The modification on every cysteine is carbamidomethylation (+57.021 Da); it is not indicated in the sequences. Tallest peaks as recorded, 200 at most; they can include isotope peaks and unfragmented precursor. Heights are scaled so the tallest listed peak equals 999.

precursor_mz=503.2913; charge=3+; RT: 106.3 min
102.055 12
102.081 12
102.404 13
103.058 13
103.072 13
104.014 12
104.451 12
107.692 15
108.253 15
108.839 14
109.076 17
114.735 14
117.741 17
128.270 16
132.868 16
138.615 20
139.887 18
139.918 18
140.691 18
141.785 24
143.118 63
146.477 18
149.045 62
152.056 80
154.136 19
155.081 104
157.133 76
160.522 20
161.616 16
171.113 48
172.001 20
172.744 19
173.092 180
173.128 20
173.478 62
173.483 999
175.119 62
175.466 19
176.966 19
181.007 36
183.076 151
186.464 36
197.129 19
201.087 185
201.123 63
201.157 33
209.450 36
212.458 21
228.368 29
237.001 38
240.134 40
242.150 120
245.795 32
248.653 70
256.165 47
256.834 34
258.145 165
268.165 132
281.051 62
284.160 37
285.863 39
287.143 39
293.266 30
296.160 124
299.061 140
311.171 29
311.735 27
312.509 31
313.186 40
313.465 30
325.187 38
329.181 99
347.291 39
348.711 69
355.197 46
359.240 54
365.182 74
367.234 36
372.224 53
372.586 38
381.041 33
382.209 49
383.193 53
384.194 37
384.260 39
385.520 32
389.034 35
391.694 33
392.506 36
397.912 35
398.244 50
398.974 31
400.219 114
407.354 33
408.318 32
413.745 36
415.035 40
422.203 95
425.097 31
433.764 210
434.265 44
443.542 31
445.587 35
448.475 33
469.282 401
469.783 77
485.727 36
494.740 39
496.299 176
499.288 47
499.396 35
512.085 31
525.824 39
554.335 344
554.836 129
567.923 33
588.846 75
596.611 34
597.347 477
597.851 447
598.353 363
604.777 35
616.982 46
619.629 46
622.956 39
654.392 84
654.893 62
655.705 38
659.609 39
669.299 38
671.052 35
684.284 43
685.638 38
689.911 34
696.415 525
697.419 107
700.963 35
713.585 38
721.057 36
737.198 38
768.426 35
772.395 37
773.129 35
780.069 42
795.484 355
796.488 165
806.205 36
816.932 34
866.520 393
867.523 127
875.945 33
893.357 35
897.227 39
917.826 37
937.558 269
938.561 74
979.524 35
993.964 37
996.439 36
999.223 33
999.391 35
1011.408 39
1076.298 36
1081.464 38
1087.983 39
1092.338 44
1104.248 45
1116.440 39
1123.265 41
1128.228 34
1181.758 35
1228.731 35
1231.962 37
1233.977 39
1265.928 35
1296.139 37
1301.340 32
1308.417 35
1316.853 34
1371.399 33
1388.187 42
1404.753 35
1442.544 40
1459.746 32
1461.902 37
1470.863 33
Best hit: EAISGLAAVVTHLAR
Confidence in the match: confident, 99%
Mods: none | Chemical formula: C66H114N20O20 | Theoretical neutral mass: 1506.8518 Da | From protein: tRNA-binding domain-containing protein (CHLRE_03g145967v5, A0A2K3DVD7)
Fragment ions:
y6 696.42
y5 597.35
y9 2+ 469.28
y8 866.52
y5 isotope 598.35
y7 795.48
y11 2+ 554.34
y9 937.56
y8 2+ 433.76
b2 201.09
a2 173.09
y4 496.30
int. ISG 258.15
y7 isotope 796.49
b2-H2O 183.08
y11 2+ isotope 554.84
y8 isotope 867.52
b3-H2O 296.16
int. GLA 242.15
y6 isotope 697.42
int. AISG 329.18
y13 2+ 654.39
y9 2+ isotope 469.78
y12-H2O 2+ 588.85
y9 isotope 938.56
y4 2+ 248.65
y6 2+ 348.71
int. GL-CO 143.12
int. IS 201.12
y13 2+ isotope 654.89
y1 175.12
y3 359.24
b4-H2O 383.19
y7 2+ 398.24
int. GL 171.11
int. LAA 256.17
y8 2+ isotope 434.27
int. ISG-H2O 240.13
int. GLAA 313.19
y10 2+ 525.82
y14 2+ 689.91
int. IS-CO 173.13
a1 102.06

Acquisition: Sample organism: Chlamydomonas reinhardtii. Recorded for this sample: material: soluble secretome of mating gametes; extract: SDS-PAGE gel slice, tryptic digest. The peptides result from digestion with trypsin. Run on Orbitrap Fusion, fragmented with HCD.